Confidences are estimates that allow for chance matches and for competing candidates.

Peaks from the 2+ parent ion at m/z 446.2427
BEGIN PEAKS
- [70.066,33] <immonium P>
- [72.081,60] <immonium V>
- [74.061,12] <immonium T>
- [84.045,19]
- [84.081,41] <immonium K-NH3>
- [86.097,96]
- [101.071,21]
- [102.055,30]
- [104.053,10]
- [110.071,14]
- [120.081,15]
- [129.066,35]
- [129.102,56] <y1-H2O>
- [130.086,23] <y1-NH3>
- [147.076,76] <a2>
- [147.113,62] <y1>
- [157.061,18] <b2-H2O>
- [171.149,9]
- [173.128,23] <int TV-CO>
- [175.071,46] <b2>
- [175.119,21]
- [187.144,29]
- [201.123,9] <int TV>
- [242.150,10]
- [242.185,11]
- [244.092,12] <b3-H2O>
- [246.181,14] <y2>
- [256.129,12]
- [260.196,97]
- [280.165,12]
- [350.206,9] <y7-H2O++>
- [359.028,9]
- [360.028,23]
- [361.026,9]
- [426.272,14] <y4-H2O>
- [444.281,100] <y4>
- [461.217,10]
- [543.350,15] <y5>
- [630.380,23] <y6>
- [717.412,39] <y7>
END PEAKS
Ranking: {"SSSSVPTVK": "99%"}
Modified residues: none
Formula: C37H66N10O15
Theoretical neutral mass: 890.4709 Da
Error: -0.1 ppm
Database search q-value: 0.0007
Protein's organism: Mus musculus
Neutral mass: 890.471 Da

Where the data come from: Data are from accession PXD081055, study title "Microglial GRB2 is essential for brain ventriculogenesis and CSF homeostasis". In terms of species, the sample is from Mus musculus. Experimental condition: material: whole brain; genotype: wild type (Grb2 fl/fl control). Digestion protease: trypsin. Tandem mass spectra were obtained on Q Exactive Plus by means of HCD fragmentation.